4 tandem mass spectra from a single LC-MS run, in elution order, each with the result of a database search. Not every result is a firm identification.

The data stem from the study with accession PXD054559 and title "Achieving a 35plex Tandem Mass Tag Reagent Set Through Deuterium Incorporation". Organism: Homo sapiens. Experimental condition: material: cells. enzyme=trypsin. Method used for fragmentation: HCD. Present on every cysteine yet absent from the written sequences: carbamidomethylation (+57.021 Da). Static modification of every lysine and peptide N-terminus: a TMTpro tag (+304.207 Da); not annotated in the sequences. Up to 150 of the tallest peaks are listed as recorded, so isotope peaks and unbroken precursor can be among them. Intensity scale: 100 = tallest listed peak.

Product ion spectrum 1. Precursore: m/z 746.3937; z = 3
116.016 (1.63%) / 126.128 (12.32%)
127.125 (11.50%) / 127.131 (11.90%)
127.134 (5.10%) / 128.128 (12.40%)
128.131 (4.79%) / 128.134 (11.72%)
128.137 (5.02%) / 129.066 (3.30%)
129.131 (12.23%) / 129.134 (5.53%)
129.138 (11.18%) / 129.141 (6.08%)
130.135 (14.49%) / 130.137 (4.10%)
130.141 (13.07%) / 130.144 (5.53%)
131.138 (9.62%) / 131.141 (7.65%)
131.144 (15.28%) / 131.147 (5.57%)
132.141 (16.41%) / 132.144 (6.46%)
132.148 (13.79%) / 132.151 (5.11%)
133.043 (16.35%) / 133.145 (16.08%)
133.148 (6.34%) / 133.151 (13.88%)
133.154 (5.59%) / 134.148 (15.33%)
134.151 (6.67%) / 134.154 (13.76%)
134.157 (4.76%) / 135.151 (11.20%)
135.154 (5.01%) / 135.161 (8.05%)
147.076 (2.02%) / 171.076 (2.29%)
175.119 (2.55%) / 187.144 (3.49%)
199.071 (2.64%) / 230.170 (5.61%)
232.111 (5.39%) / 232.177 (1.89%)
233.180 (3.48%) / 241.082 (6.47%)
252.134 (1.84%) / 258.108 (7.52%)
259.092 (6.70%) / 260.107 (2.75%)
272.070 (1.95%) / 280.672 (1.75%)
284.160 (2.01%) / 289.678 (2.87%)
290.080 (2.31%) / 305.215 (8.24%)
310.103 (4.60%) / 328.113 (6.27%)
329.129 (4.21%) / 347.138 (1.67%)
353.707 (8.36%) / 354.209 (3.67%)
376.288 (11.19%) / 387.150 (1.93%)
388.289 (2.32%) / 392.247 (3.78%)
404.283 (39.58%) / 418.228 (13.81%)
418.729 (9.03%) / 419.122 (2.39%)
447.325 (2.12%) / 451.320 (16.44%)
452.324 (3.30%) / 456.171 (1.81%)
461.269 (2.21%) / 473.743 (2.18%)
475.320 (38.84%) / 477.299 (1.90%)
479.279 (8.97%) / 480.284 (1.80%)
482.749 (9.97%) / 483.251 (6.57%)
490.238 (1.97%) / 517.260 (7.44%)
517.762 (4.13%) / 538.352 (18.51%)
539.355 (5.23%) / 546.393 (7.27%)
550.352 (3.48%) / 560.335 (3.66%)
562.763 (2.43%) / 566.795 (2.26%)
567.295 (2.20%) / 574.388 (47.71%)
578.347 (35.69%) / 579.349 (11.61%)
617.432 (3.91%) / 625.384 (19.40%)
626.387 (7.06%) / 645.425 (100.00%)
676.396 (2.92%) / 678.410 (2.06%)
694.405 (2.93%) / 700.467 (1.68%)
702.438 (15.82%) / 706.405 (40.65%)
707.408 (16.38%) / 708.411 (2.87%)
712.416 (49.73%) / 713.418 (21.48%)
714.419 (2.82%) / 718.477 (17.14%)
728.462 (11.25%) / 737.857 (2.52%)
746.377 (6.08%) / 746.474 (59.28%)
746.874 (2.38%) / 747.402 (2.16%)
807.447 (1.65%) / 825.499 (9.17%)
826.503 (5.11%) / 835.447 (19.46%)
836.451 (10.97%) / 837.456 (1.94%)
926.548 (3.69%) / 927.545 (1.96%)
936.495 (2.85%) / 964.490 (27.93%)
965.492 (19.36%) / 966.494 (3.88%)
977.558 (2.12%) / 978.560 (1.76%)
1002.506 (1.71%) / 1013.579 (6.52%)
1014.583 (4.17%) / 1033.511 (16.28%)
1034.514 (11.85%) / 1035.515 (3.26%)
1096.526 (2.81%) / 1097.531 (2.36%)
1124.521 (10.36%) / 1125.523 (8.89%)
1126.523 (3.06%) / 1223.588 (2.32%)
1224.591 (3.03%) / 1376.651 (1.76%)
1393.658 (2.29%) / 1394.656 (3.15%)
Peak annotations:
451.320,y1+ +K
538.352,y2+ +S
625.384,y3+ +S
712.416,y4+ +S
825.499,y5+ +I
926.548,y6+ +T
1013.579,y7+ +S
392.247,b1+ +S
479.279,b2+ +S
578.347,b3+ +V
706.405,b4+ +Q
835.447,b5+ +E
964.490,b6+ +E
1124.521,b7+ +C
1223.588,b8+ +V
694.405,y4-H2O+
461.269,b2-H2O+
560.335,b3-H2O+
1393.658,b10-H2O+
550.352,a3+
678.410,a4+
807.447,a5+
936.495,a6+
1096.526,a7+
329.129,internal CVS-H2O
347.138,internal CVS
387.150,internal QEE
419.122,internal EEC
133.043,imm(C(cam))
305.215,tag ion
126.128,tag reporter
127.125,tag reporter
127.131,tag reporter
127.134,tag reporter
128.128,tag reporter
128.131,tag reporter
128.134,tag reporter
128.137,tag reporter
129.131,tag reporter
129.134,tag reporter
129.138,tag reporter
129.141,tag reporter
130.135,tag reporter
130.137,tag reporter
130.141,tag reporter
130.144,tag reporter
131.138,tag reporter
131.141,tag reporter
131.144,tag reporter
131.147,tag reporter
132.141,tag reporter
132.144,tag reporter
132.148,tag reporter
132.151,tag reporter
133.145,tag reporter
133.148,tag reporter
133.151,tag reporter
133.154,tag reporter
134.148,tag reporter
134.151,tag reporter
134.154,tag reporter
134.157,tag reporter
135.151,tag reporter
135.154,tag reporter
135.161,tag reporter
452.324,y1+ isotope
480.284,b2+ isotope
539.355,y2+ isotope
579.349,b3+ isotope
626.387,y3+ isotope
707.408,b4+ isotope
708.411,b4+ 2nd isotope
713.418,y4+ isotope
714.419,y4+ 2nd isotope
826.503,y5+ isotope
836.451,b5+ isotope
837.456,b5+ 2nd isotope
927.545,y6+ isotope
965.492,b6+ isotope
966.494,b6+ 2nd isotope
1014.583,y7+ isotope
1097.531,a7+ isotope
1125.523,b7+ isotope
1126.523,b7+ 2nd isotope
1224.591,b8+ isotope
1394.656,b10-H2O+ isotope
Shortlist: {"SSVQEECVSTISSSK isolated at M+1": "99%"}
Elemental formula: C80[13C]14H160N20[15N]4O35S | Bond coverage: 14 of 14 | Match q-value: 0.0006 | Order not fixed by the main ion series: none

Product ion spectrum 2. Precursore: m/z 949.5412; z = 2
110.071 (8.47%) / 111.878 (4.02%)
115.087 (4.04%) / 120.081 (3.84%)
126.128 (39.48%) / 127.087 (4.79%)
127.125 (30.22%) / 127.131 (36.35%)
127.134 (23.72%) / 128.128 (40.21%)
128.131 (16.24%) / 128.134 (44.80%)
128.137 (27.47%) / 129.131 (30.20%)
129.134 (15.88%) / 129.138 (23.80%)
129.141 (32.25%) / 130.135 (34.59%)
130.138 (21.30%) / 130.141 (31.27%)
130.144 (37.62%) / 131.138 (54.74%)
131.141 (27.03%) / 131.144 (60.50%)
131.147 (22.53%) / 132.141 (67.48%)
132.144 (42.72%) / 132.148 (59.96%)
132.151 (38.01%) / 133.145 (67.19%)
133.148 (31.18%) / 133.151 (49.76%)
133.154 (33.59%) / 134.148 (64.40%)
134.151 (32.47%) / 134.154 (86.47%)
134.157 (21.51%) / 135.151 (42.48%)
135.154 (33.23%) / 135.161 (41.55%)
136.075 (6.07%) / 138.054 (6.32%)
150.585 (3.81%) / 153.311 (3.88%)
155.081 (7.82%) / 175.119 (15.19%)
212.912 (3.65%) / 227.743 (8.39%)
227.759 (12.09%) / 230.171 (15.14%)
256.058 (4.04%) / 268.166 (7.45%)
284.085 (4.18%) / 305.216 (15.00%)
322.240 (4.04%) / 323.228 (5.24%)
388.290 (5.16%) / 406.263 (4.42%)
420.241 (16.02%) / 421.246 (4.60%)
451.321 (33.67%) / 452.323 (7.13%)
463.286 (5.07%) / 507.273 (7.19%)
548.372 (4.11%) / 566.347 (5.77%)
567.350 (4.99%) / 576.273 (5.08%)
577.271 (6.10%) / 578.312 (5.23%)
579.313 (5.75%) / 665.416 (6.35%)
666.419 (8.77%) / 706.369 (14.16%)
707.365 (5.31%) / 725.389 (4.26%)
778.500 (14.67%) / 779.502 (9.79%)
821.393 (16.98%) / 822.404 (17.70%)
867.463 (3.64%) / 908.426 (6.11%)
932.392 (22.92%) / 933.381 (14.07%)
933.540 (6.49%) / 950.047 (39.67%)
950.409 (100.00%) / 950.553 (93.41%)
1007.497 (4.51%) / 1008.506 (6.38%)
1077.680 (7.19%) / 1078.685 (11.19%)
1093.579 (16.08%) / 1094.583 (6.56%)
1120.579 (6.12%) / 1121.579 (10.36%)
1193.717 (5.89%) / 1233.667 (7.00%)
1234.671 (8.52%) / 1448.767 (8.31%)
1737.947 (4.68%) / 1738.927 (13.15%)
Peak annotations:
451.321,y1+ +K
566.347,y2+ +D
665.416,y3+ +V
778.500,y4+ +I
1077.680,y7+ +SVI
420.241,b1+ +D
507.273,b2+ +S
578.312,b3+ +A
706.369,b4+ +Q
821.393,b5+ +N[+0.9840]
908.426,b6+ +S
1007.497,b7+ +V
1120.579,b8+ +I
1233.667,b9+ +I
305.216,tag ion
126.128,tag reporter
127.125,tag reporter
127.131,tag reporter
127.134,tag reporter
128.128,tag reporter
128.131,tag reporter
128.134,tag reporter
128.137,tag reporter
129.131,tag reporter
129.134,tag reporter
129.138,tag reporter
129.141,tag reporter
130.135,tag reporter
130.138,tag reporter
130.141,tag reporter
130.144,tag reporter
131.138,tag reporter
131.141,tag reporter
131.144,tag reporter
131.147,tag reporter
132.141,tag reporter
132.144,tag reporter
132.148,tag reporter
132.151,tag reporter
133.145,tag reporter
133.148,tag reporter
133.151,tag reporter
133.154,tag reporter
134.148,tag reporter
134.151,tag reporter
134.154,tag reporter
134.157,tag reporter
135.151,tag reporter
135.154,tag reporter
135.161,tag reporter
421.246,b1+ isotope
452.323,y1+ isotope
707.365,b4+ isotope
779.502,y4+ isotope
1234.671,b9+ isotope
Shortlist: {"DSAQN[+0.9840]SVIIVDK": "99%"}
Elemental formula: C70[13C]14H142N16[15N]4O28 | Bond coverage: 11 of 11 | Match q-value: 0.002 | Order not fixed by the main ion series: none

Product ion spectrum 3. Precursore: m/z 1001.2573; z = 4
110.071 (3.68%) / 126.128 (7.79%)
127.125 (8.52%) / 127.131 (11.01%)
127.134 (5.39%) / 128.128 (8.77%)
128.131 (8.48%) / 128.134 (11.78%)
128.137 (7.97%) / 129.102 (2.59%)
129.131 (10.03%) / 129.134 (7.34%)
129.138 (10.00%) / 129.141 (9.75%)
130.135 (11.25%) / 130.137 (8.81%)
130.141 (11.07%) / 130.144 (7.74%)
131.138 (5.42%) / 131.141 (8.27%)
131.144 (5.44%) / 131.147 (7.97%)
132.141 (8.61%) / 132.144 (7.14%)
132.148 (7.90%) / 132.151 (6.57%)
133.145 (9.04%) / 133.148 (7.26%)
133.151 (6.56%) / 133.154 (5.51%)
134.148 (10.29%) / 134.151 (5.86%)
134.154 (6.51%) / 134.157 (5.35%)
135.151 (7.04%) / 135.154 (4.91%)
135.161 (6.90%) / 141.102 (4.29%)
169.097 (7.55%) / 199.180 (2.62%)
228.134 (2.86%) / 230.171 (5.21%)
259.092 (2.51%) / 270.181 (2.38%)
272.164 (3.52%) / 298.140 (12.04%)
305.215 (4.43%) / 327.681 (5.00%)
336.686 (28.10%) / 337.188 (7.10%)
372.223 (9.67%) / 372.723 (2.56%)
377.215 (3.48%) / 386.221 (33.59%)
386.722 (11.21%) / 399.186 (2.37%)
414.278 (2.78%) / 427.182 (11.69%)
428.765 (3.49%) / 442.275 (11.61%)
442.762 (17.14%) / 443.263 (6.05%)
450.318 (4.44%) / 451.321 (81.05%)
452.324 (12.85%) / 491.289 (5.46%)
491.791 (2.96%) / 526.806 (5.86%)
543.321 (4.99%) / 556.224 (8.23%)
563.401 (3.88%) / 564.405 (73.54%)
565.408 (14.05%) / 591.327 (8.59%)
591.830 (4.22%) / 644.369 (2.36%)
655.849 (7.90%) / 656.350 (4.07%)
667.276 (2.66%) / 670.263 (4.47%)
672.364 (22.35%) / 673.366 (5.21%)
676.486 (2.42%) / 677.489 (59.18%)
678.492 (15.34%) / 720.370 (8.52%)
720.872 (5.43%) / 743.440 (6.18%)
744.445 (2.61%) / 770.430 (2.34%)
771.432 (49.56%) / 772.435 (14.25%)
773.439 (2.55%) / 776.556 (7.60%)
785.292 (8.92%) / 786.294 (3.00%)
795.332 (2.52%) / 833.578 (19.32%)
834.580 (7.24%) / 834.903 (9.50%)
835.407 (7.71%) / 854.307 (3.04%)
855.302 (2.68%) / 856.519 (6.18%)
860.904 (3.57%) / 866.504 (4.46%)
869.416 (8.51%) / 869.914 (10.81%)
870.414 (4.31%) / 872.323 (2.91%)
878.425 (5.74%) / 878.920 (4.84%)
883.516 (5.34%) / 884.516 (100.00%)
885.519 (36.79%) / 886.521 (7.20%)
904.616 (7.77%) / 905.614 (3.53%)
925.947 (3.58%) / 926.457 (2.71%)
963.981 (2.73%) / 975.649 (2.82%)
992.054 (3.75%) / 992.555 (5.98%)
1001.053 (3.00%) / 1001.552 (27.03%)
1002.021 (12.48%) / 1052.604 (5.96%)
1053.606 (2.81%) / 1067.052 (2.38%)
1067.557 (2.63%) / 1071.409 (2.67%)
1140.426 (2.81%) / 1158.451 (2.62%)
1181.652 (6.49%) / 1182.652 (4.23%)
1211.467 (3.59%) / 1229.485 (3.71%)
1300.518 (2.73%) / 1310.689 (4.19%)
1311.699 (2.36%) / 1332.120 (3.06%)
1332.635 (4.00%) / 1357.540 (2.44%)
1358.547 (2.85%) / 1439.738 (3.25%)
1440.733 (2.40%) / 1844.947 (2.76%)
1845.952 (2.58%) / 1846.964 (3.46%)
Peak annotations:
451.321,y1+ +K
564.405,y2+ +I
677.489,y3+ +L
776.556,y4+ +V
833.578,y5+ +G
904.616,y6+ +A
975.649,y7+ +A
1067.052,y20++
442.275,b1+ +H
543.321,b2+ +T
272.164,b2++
672.364,b3+ +E
336.686,b3++
771.432,b4+ +V
386.221,b4++
884.516,b5+ +L
442.762,b5++
491.289,b6++ +P
1052.604,b7+ +A
526.806,b7++
1181.652,b8+ +E
591.327,b8++
1310.689,b9+ +E
655.849,b9++
1439.738,b10+ +E
720.370,b10++
834.903,b12++ +ND
878.425,b13++ +S
1332.120,b24++
327.681,b3-H2O++
377.215,b4-H2O++
866.504,b5-H2O+
869.416,b13-H2O++
869.914,b13-NH3++
925.947,b14-H2O++
414.278,a1+
644.369,a3+
743.440,a4+
856.519,a5+
141.102,internal PA-CO
169.097,internal PA
228.134,internal AGV
259.092,internal EE
270.181,internal GVL
298.140,internal PAE
427.182,internal PAEE
556.224,internal PAEEE
670.263,internal PAEEEN
110.071,imm(H)
305.215,tag ion
126.128,tag reporter
127.125,tag reporter
127.131,tag reporter
127.134,tag reporter
128.128,tag reporter
128.131,tag reporter
128.134,tag reporter
128.137,tag reporter
129.131,tag reporter
129.134,tag reporter
129.138,tag reporter
129.141,tag reporter
130.135,tag reporter
130.137,tag reporter
130.141,tag reporter
130.144,tag reporter
131.138,tag reporter
131.141,tag reporter
131.144,tag reporter
131.147,tag reporter
132.141,tag reporter
132.144,tag reporter
132.148,tag reporter
132.151,tag reporter
133.145,tag reporter
133.148,tag reporter
133.151,tag reporter
133.154,tag reporter
134.148,tag reporter
134.151,tag reporter
134.154,tag reporter
134.157,tag reporter
135.151,tag reporter
135.154,tag reporter
135.161,tag reporter
337.188,b3++ isotope
386.722,b4++ isotope
443.263,b5++ isotope
452.324,y1+ isotope
491.791,b6++ isotope
565.408,y2+ isotope
591.830,b8++ isotope
656.350,b9++ isotope
673.366,b3+ isotope
678.492,y3+ isotope
720.872,b10++ isotope
744.445,a4+ isotope
772.435,b4+ isotope
773.439,b4+ 2nd isotope
834.580,y5+ isotope
835.407,b12++ isotope
870.414,b13-NH3++ isotope
878.920,b13++ isotope
885.519,b5+ isotope
886.521,b5+ 2nd isotope
905.614,y6+ isotope
926.457,b14-H2O++ isotope
1053.606,b7+ isotope
1067.557,y20++ isotope
1182.652,b8+ isotope
1311.699,b9+ isotope
1440.733,b10+ isotope
Shortlist: {"HTEVLPAEEENDSLGADGTHGAGAM[+15.9949]ESAAGVLIK isolated at M+1": "99%"}
Elemental formula: C157[13C]14H276N42[15N]4O61S | Bond coverage: 21 of 33 | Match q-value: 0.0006 | Order not fixed by the main ion series: N11-D12, G15-A24, M25-S27

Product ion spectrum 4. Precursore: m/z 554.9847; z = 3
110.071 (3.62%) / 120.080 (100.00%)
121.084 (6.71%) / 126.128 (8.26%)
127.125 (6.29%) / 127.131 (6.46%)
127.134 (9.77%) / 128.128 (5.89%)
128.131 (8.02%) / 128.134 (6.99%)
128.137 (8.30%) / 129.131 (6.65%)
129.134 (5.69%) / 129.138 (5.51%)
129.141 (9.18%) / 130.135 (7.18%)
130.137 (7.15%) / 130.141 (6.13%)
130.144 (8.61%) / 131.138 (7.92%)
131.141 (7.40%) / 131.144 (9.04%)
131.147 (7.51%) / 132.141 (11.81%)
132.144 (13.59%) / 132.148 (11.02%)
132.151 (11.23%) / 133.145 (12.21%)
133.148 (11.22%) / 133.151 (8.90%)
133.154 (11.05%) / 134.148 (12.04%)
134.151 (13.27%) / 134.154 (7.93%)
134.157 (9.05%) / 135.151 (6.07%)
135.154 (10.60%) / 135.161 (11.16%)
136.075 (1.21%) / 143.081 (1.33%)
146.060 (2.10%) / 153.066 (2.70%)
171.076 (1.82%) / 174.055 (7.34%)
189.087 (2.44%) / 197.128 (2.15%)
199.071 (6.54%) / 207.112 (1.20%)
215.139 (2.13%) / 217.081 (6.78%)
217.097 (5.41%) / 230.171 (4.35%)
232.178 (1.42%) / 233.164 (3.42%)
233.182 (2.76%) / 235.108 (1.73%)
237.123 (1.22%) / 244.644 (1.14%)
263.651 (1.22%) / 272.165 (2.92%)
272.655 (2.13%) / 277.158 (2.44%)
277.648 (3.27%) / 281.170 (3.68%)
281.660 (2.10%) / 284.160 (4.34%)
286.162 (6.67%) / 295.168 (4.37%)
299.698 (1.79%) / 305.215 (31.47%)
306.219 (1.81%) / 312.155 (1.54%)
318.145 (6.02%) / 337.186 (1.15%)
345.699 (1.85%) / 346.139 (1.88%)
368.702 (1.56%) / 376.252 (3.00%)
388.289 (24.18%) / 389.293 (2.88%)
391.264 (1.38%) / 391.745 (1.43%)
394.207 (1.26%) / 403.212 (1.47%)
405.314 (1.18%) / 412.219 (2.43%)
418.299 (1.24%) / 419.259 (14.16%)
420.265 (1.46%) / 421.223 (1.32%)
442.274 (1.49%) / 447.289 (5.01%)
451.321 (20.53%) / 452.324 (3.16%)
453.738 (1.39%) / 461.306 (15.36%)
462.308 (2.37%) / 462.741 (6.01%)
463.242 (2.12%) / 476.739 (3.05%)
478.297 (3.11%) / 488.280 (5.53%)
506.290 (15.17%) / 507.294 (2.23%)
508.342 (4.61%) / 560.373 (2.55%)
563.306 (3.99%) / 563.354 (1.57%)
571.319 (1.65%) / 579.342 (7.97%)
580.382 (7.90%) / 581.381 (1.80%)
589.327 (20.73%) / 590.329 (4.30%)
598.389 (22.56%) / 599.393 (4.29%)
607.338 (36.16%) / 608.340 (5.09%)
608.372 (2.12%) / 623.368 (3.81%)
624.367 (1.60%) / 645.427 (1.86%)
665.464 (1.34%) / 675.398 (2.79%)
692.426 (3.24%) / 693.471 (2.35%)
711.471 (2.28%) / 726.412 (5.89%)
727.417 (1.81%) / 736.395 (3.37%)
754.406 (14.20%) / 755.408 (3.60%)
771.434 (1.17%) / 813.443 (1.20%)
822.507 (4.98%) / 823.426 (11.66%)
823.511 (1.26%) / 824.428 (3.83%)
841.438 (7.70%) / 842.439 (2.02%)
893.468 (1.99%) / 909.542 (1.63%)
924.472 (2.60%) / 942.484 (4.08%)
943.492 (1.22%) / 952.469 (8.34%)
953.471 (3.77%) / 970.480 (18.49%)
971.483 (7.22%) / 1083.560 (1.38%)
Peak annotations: no assignments
Shortlist: not identified